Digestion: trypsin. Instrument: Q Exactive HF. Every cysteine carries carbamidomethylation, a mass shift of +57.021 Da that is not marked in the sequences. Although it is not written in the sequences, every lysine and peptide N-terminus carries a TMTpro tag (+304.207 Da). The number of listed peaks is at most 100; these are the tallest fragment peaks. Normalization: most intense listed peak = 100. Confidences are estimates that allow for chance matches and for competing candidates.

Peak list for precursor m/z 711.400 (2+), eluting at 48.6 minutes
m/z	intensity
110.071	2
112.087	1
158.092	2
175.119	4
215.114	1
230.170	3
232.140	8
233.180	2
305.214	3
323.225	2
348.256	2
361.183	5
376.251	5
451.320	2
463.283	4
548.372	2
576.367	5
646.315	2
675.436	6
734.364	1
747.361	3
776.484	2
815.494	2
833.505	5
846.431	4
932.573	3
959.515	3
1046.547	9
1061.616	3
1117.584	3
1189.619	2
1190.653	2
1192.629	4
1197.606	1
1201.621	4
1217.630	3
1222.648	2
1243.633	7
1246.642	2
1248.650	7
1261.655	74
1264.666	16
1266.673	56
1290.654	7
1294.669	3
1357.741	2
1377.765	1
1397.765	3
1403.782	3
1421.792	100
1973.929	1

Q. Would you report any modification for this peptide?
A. None.

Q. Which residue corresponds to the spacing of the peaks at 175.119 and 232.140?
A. Gap: 57.021 | Match: glycine (G) | Residue mass: 57.021

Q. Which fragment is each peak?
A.
mz,ion
175.119,y1
232.140,y2
361.183,y3
646.315,y6
747.361,y7
846.431,y8
959.515,y9
1046.547,y10
376.251,b1
463.283,b2
576.367,b3
675.436,b4
776.484,b5
833.505,b6
932.573,b7
1061.616,b8
1190.653,b9
158.092,y1-NH3
215.114,y2-NH3
815.494,b6-H2O
348.256,a1
548.372,a3
1421.792,prec
112.087,imm. R-NH3
305.214,tag ion

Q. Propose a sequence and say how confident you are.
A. {"ASIVTGVEEGR": 0.99}

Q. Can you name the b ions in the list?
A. b1, b2, b3, b4, b5, b6, b7, b8 and b9.

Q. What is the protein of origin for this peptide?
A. Sodium/potassium-transporting ATPase subunit alpha-1 (Atp1a1, P06685), residues 756 to 766 (not unique: other genes encoding it, 5).

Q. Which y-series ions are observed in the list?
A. y1, y2, y3, y6, y7, y8, y9 and y10.

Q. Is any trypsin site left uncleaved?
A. Count: 0.